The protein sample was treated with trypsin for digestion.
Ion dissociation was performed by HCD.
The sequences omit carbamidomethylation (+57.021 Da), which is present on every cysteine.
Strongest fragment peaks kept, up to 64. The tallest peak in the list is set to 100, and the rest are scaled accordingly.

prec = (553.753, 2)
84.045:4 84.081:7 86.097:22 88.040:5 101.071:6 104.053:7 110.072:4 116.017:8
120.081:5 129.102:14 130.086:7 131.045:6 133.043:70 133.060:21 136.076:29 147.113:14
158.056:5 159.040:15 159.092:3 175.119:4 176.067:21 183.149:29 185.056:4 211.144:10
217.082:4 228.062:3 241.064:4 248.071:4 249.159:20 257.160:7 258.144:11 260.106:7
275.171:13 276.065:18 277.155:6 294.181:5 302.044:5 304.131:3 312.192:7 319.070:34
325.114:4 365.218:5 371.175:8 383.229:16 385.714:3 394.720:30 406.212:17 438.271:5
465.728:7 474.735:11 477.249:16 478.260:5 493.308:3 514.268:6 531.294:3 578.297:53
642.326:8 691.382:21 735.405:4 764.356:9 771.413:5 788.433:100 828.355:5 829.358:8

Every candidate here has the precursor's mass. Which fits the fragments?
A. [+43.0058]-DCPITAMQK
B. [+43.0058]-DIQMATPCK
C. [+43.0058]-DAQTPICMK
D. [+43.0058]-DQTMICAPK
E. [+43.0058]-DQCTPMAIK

A
Count of matched b and y ions: 11 for A, 3 for B, 4 for C, 3 for D and 3 for E.

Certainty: 0.99
Annotated peaks: 84.045 is immonium Q-17, 84.081 is immonium K-17, 86.097 is immonium L/I, 88.040 is immonium D, 101.071 is immonium Q, 104.053 is immonium M, 129.102 is y1-18, 130.086 is y1-17, 131.045 is a1, 133.043 is immonium C(cam), 147.113 is y1, 159.040 is b1, 183.149 is int(PI-28), 211.144 is int(PI), 257.160 is y2-18, 258.144 is y2-17, 260.106 is int(MQ), 275.171 is y2, 294.181 is int(PIT-18), 304.131 is int(TAM), 312.192 is int(PIT), 319.070 is b2, 371.175 is int(CPI), 383.229 is int(PITA), 385.714 is y7-18^2, 394.720 is y7^2, 406.212 is y3, 465.728 is y8-18^2, 474.735 is y8^2, 477.249 is y4, 514.268 is int(PITAM), 578.297 is y5, 642.326 is int(PITAMQ), 691.382 is y6, 771.413 is y7-17, 788.433 is y7